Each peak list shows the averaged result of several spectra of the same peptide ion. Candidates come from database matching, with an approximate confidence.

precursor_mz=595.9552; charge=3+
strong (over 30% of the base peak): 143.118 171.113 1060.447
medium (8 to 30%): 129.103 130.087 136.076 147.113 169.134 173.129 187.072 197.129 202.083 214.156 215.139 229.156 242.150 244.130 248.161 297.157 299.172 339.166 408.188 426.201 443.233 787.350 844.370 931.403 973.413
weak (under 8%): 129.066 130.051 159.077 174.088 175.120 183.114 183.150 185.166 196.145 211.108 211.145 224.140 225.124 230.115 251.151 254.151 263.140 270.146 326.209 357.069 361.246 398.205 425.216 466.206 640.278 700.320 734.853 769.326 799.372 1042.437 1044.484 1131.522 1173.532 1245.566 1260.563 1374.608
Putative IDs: {"AVQLNSLSGFC(gsh)LTK": "99%"}
Modified residues: glutathionylation on C11; Chemical formula: C75H124N20O26S2; Matched intensity: 42%; Protein's organism: Escherichia coli; Residues whose order the peaks leave open: A1-V2, G9-F10
Ion assignments: y1 at 147.11 | y2 at 248.16 | y3 at 361.25 | y4 at 769.33 | y6 at 973.41 | y7 at 1060.45 | y8 at 1173.53 | y9 at 1260.56 | y10 at 1374.61 | b2 at 171.11 | b3 at 299.17 | y1-H2O at 129.10 | y1-NH3 at 130.09 | y7-H2O at 1042.44 | y12-H2O++ at 799.37 | a2 at 143.12 | QLNS internal at 443.23

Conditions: The biological source of the sample is Escherichia coli. The method of fragmentation was HCD.